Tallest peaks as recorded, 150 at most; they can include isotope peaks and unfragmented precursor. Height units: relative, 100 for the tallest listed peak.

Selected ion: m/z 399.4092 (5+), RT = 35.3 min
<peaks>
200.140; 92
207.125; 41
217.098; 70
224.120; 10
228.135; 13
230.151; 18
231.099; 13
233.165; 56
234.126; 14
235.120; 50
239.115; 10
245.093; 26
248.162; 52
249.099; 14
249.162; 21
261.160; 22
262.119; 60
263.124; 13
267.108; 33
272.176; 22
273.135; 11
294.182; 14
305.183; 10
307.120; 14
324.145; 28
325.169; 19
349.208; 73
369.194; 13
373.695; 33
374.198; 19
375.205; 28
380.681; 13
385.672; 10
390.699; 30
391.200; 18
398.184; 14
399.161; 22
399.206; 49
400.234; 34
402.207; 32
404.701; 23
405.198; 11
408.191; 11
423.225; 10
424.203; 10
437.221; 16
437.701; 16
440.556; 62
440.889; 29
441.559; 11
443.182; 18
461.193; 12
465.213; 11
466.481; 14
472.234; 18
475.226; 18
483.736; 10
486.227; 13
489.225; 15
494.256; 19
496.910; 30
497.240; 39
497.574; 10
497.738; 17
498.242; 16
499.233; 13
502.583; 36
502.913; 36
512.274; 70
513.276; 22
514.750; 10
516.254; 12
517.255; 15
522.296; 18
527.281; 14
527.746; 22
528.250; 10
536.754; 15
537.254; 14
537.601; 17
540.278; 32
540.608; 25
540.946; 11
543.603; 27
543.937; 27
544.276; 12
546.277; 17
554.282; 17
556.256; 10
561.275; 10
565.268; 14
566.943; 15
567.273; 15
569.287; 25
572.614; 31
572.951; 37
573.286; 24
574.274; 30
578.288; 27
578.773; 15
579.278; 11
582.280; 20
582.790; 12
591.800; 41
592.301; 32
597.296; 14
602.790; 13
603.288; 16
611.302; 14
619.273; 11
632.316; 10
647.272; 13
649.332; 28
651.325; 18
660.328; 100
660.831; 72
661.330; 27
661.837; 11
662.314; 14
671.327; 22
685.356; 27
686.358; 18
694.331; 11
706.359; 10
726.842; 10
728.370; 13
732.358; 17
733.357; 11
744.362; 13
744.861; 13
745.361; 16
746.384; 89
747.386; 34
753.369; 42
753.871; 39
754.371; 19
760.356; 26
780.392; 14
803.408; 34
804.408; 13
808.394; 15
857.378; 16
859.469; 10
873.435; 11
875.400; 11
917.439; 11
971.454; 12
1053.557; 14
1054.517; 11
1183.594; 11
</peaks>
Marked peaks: y10++ (660.33) | y6+ (746.38) | y3+ (349.21) | y10++ isotope (660.83) | y4+ (512.27) | y10+++ (440.56) | a2+ (233.17) | y2+ (248.16) | y11++ (753.37) | y9++ (591.80) | y11++ isotope (753.87) | y11+++ isotope (502.91) | y11+++ (502.58) | y6+ isotope (747.39) | y6++ (373.70) | y12+++ (540.28) | y9++ isotope (592.30) | int HEH[Carbamidomethyl]L (574.27) | y10+++ isotope (440.89) | y5+ (649.33) | b3+ (375.21) | y13+++ (578.29) | y10++ 2nd isotope (661.33) | y12+++ isotope (540.61) | b2+ (261.16) | y4+ isotope (513.28) | y11++ 2nd isotope (754.37) | y4-H2O+ (494.26) | y6++ isotope (374.20) | y5++ (325.17) | y10-H2O++ (651.33) | int HEH[Carbamidomethyl]-H2O (443.18) | y2-H2O+ (230.15) | y11-H2O++ 2nd isotope (745.36) | y8+ (1053.56) | y8++ (527.28) | int PHY (398.18) | y6-H2O+ (728.37) | int PHYT (499.23) | int WHEH[Carbamidomethyl] (647.27) | y11-H2O++ (744.36) | y11-H2O++ isotope (744.86) | y9-H2O++ (582.79) | int HEH[Carbamidomethyl] (461.19) | y12+++ 2nd isotope (540.95) | b13++ (873.44) | y10++ 3rd isotope (661.84) | y7+ (859.47)
Interpretation: LFNLWHEH[Carbamidomethyl]LPHYTTK (fair)

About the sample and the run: Species sampled: Galleria mellonella. Sample details: material: saliva; time: larva; medium: beeswax. The peptides come from proteins digested with trypsin. Mass spectrometer: Q Exactive HF.